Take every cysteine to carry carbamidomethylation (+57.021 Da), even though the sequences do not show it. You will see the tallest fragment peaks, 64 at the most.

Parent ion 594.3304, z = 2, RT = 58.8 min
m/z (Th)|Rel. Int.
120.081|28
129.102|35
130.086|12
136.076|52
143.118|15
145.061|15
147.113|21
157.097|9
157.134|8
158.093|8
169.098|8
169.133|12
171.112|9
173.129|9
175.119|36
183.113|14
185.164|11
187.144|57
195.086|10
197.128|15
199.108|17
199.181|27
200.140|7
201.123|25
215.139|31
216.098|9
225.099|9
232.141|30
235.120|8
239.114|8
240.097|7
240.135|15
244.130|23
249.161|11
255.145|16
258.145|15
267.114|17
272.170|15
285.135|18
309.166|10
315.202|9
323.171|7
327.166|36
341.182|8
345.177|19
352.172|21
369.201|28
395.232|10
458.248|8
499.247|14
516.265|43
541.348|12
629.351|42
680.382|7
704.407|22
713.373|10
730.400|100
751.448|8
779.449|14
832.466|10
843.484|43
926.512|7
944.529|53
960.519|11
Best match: SGVTLTLFHGR (very strong, 99%)
Molecular formula: C53H86N16O15; Monoisotopic mass: 1186.6459 Da; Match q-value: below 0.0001; Protein's organism: Proteus mirabilis; Observed mass: 1186.646 Da
Peaks accounted for:
mz,ion
120.081,Imm-F
129.102,internal GV-28
145.061,b2
157.097,internal GV
158.093,y1-17
173.129,internal VT-28
175.119,y1
183.113,internal VT-18
187.144,internal TL-28
195.086,internal HG
197.128,internal TL-18
201.123,internal VT
215.139,internal TL
232.141,y2
240.135,internal GVT-18
244.130,b3
258.145,internal GVT
285.135,internal FH
327.166,b4-18
345.177,b4
352.172,y3-17
369.201,y3
499.247,y4-17
516.265,y4
629.351,y5
713.373,y6-17
730.400,y6
843.484,y7
926.512,y8-18
944.529,y8

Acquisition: Species listed for the study: Candida albicans and Proteus mirabilis HI4320. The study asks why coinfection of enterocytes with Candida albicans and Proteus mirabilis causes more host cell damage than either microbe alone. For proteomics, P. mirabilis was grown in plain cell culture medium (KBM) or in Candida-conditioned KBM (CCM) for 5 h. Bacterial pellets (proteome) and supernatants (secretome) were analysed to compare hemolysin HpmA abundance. Sample details: strain: HI4320; medium: KBM cell culture medium; treatment: none (unconditioned medium); time: 5 h. Digest: trypsin. Data acquired on Q Exactive HF.